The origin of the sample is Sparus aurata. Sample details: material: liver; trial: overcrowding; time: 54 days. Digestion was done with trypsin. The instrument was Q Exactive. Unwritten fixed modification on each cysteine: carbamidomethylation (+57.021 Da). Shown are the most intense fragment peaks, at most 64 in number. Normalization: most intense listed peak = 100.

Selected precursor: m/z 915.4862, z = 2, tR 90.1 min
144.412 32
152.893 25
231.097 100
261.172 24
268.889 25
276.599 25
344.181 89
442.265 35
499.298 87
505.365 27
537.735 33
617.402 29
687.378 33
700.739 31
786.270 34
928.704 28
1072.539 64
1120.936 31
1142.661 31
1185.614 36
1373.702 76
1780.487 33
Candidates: {"TELLTSIQQESTPNIR": "good, 90%"}
Mods: none | Calculated mass: 1828.9531 Da | Intensity explained: 52% | Bond coverage: 7 of 15 | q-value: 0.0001 | Source protein: Karyopherin (importin) beta 3 (IPO5, A0A671UIE3) | Residues: 92-107 | Organism: Sparus aurata | Residues the ladder does not order: T1-E2, T5-S6, Q8-E10, S11-T12, P13-R16
What each peak is:
  231.097 b_2
  344.181 b_3
  499.298 y_4
  687.378 y_6
  1072.539 y_9
  1185.614 y_10
  1373.702 y_12